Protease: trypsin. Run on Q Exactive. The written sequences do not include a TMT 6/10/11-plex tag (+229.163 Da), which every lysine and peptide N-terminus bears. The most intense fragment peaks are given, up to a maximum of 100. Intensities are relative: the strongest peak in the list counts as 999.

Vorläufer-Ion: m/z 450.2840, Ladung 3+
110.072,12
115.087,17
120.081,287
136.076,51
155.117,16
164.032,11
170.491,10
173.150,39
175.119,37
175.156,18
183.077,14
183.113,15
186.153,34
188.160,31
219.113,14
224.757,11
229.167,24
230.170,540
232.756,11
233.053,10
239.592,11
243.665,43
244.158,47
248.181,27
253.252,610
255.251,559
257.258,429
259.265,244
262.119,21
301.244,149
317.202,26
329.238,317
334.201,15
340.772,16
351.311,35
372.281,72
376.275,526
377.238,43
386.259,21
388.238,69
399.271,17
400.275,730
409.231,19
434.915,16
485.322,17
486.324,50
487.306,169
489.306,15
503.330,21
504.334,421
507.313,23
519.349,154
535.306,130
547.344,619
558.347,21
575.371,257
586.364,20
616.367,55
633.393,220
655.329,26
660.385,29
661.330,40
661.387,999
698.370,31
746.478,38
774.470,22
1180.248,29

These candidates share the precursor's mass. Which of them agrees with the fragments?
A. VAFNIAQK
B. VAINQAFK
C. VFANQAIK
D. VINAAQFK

(A)
Match counts for b and y ions: 8 for A, 3 for B, 4 for C and 2 for D.

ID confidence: 0.99
Matched peaks: imm F (120.081); internal AF (219.113); whole tag (230.170); y(2)-NH3^2 (244.158); internal FN (262.119); a(1) (301.244); b(1) (329.238); a(2) (372.281); y(1) (376.275); b(2) (400.275); y(2)-H2O (486.324); y(2)-NH3 (487.306); y(2) (504.334); a(3) (519.349); b(3) (547.344); y(3)-NH3 (558.347); y(3) (575.371); a(4) (633.393); b(4) (661.387); a(5) (746.478); b(5) (774.470)